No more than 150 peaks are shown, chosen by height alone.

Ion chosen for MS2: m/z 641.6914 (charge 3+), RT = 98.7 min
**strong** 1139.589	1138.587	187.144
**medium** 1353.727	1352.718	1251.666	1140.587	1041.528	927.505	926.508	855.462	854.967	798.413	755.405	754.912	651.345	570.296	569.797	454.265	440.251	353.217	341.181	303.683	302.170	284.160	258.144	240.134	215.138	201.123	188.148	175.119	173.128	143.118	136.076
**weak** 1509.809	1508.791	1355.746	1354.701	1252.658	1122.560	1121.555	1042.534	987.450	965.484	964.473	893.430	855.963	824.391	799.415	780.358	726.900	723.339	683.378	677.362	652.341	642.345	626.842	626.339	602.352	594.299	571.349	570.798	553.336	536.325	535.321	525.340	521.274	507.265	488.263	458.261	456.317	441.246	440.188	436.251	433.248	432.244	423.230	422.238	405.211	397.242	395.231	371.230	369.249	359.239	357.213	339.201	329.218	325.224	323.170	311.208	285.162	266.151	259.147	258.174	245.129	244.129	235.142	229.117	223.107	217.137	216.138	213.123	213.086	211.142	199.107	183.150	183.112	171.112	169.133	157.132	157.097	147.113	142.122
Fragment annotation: 175.119: y1, 359.239: y3, 651.345: y5, 798.413: y6, 926.508: y7, 1041.528: y8, 521.274: y8++, 1138.587: y9, 569.797: y9++, 1251.666: y10, 626.339: y10++, 1352.718: y11, 754.912: y13++, 854.967: y15++, 215.138: b2, 302.170: b3, 571.349: b6, 1121.555: y9-NH3, 284.160: b3-H2O, 397.242: b4-H2O, 454.265: b5-H2O, 553.336: b6-H2O, 187.144: a2, 143.118: int. LG-CO, 157.097: int. GV, 171.112: int. LG, 173.128: int. LS-CO, 183.112: int. LS-H2O, 183.150: int. IP-CO, 201.123: int. LS, 211.142: int. IP, 213.086: int. PD, 240.134: int. SLG-H2O, 244.129: int. DK, 258.144: int. SLG, 341.181: int. PDK, 357.213: int. SLGV, 371.230: int. LSLG, 780.358: int. PDKFYE, 136.076: immonium Y, 188.148: a2 isotope, 259.147: int. SLG isotope, 285.162: b3-H2O isotope, 570.296: y9++ isotope, 570.798: y9++ 2nd isotope, 626.842: y10++ isotope, 799.415: y6 isotope, 855.462: y15++ isotope, 855.963: y15++ 2nd isotope, 927.505: y7 isotope, 1042.534: y8 isotope, 1122.560: y9-NH3 isotope, 1139.589: y9 isotope, 1140.587: y9 2nd isotope, 1252.658: y10 isotope, 1353.727: y11 isotope
Top candidate: TLSLGVTIPDKFYELAR [near certain, 99%]
Modifications: none
Molecular formula: C89H143N21O26
Theoretical neutral mass: 1922.0513 Da
Protein: Ribonucleoside-diphosphate reductase (nrdE, A0AAX1K5T3)
Residues: 279-295
Observed mass: 1922.052 Da
Order not fixed by the main ion series: T1-L2, G5-V6, Y13-E14, L15-A16
Probable co-eluting peptide: GNPTLEVEVYTESGAFGR [z=3] - 507.265: y5, 594.299: y6, 723.339: y7, 824.391: y8, 987.450: y9

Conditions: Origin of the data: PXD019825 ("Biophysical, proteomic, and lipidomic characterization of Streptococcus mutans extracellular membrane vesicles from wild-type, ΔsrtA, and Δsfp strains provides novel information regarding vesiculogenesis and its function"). Species of origin: Streptococcus mutans serotype C. Conditions of this sample: material: cytoplasmic membrane; medium: Terleckyj defined medium; genotype: wild type. Protease used: trypsin. The peptides were measured on Q Exactive HF.